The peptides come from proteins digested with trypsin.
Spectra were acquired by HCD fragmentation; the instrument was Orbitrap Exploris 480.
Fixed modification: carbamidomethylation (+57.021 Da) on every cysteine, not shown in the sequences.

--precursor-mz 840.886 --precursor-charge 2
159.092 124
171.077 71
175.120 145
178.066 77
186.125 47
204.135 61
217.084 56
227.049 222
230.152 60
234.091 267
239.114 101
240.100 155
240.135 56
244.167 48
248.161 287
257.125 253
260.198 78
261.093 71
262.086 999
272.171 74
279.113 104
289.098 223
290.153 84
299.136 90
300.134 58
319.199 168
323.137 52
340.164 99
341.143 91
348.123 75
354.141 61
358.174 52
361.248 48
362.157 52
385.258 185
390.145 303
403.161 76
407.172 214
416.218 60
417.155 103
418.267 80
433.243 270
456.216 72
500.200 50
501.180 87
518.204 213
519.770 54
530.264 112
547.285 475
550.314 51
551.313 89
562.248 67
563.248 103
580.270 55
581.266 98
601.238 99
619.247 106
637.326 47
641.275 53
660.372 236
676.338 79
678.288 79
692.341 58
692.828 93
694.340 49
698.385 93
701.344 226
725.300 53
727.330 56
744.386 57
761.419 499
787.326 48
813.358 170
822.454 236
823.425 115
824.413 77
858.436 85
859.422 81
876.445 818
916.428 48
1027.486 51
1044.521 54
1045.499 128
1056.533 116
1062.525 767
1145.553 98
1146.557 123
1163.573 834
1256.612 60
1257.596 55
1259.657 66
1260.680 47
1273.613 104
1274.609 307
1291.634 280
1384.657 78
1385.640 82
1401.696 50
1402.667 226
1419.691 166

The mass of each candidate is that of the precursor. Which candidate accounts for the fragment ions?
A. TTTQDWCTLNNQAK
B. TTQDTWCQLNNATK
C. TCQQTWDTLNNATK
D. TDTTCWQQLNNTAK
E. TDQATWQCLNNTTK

Choice C (TCQQTWDTLNNATK). b and y ions matched in the spectrum: 0 for A, 5 for B, 15 for C, 5 for D and 2 for E.

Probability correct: 99%
Assignments: y2 = 248.161; y3 = 319.199; y4 = 433.243; y5 = 547.285; y6 = 660.372; y7 = 761.419; y8 = 876.445; y9 = 1062.525; y10 = 1163.573; y11 = 1291.634; y12 = 1419.691; b2 = 262.086; b3 = 390.145; b4 = 518.204; b5 = 619.247; y2-H2O = 230.152; y4-NH3 = 416.218; y5-NH3 = 530.264; y7-NH3 = 744.386; y8-H2O = 858.436; y8-NH3 = 859.422; y9-H2O = 1044.521; y9-NH3 = 1045.499; y10-H2O = 1145.553; y11-H2O = 1273.613; y11-NH3 = 1274.609; y12-NH3 = 1402.667; y12-H2O++ = 701.344; b4-NH3 = 501.180; b5-H2O = 601.238; b6-H2O = 787.326; a2 = 234.091; internal DT = 217.084; internal QQ = 257.125; internal CQ = 289.098; internal NNA = 300.134; internal QQT-H2O = 340.164; internal QQT = 358.174; internal TWD = 403.161; internal CQQ = 417.155; imm(W) = 159.092; y10-H2O isotope = 1146.557